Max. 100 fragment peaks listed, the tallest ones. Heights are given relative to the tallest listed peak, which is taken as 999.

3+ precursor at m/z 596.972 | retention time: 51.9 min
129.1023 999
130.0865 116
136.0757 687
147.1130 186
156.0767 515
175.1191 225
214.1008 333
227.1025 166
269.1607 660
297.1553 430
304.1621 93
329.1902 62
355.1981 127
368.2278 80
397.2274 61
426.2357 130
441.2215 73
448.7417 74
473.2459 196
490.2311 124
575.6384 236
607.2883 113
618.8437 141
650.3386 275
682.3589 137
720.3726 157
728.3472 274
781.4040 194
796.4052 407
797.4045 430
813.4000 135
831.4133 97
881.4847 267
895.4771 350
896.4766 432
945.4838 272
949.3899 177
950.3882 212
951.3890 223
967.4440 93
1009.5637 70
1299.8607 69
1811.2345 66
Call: KM[Oxidation]VDPEKPQLGM[Oxidation]IDR
Estimated confidence: 0.90
Formula: C75H129N21O25S2 | Monoisotopic mass: 1787.8910 Da | Matched intensity: 20% | Bond coverage: 5 of 14 | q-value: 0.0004 | Protein's organism: Homo sapiens | Observed mass: 1787.894 Da
What each peak is: 175.12: y1 | 426.24: b4-CH4SO | 473.25: y8++ | 490.23: b4 | 575.64: prec-CH4SO+++ | 607.29: y5 | 650.34: y11++ | 720.37: y6 | 881.48: y8-CH4SO | 945.48: y8

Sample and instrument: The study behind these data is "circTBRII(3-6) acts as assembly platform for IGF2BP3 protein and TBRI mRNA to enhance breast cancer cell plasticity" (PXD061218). Organism: Homo sapiens. Sample details: strain: MDA-MB-231; material: cell lysate; extract: RNA pull-down with biotinylated antisense probe, on-bead tryptic digest. Peptides were produced with trypsin as the protease. Mass spectrometer Orbitrap Exploris 480, fragmentation HCD.